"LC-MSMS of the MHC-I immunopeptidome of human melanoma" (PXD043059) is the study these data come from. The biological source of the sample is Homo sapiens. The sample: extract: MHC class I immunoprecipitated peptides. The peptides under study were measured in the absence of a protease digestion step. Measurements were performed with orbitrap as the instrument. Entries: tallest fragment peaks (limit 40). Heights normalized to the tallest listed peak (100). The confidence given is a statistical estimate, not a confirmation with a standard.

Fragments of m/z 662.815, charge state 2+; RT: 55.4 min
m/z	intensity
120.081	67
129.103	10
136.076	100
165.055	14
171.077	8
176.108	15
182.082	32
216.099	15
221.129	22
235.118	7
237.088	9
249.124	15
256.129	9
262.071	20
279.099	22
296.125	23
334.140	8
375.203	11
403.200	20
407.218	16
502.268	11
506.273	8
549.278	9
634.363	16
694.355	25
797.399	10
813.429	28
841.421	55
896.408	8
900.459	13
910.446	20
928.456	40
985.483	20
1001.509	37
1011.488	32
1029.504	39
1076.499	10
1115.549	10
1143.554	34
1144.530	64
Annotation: y1 +Y (182.082), y2 +N (296.125), y9 (1076.499), b2 +FT (249.124), b4 +TR (506.273), b6 +ST (694.355), b7 +F (841.421), b8 +S (928.456), b9 +T (1029.504), b10 +N (1143.554), y2-NH3 (279.099), b8-H2O (910.446), b9-H2O (1011.488), a2 (221.129), a7 (813.429), a8 (900.459), a9 (1001.509), a10 (1115.549), int. TN (216.099), Imm-F (120.081), Imm-Y (136.076)
Top hit: FTTRSTFSTNY
Match confidence: 0.99
Formula: C59H85N15O20
Theoretical neutral mass: 1323.6095 Da
Matched intensity: 70%
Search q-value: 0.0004
Protein's organism: Homo sapiens
Neutral mass: 1323.615 Da